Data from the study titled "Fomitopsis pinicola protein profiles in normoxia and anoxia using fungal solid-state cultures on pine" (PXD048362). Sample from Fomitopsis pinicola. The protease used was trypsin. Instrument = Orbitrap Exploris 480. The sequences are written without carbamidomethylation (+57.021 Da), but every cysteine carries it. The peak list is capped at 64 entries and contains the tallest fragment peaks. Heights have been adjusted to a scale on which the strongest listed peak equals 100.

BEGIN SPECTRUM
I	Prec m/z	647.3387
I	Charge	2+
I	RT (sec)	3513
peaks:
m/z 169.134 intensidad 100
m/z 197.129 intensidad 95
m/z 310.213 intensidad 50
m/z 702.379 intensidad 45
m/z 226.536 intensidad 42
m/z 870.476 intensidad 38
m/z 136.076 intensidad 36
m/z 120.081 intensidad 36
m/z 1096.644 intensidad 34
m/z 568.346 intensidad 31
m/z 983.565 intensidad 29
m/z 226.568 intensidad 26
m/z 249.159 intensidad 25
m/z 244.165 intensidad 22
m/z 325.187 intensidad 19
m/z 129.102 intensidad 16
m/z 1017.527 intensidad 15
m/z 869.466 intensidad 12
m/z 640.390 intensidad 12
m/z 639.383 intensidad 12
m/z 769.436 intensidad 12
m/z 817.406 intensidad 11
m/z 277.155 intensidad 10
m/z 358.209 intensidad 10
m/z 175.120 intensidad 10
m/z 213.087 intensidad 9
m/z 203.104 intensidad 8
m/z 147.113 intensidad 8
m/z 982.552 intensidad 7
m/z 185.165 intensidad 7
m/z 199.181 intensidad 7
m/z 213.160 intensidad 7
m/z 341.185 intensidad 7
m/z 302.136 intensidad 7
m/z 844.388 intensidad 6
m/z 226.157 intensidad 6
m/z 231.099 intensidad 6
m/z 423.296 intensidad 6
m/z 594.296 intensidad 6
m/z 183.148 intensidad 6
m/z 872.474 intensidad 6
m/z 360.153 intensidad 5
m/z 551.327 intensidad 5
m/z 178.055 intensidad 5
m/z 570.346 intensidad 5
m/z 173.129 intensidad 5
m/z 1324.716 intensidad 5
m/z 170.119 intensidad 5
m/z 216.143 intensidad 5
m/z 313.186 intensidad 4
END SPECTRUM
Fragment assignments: 136.08 (Imm-Y), 175.12 (y_1), 249.16 (a_2), 277.16 (b_2), 702.38 (y_6), 817.41 (y_7), 1017.53 (y_9)
Candidate sequences:
1. YLSIDPSITER, probability 90%
Mods: none
Theoretical neutral mass: 1292.6612 Da
Error: +1.2 ppm
Cleavages seen: 4 of 10
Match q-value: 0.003
From protein: Pre-mRNA-splicing factor SYF1 (FOMPIDRAFT_1154552, S8ELE8)
Neutral mass: 1292.663 Da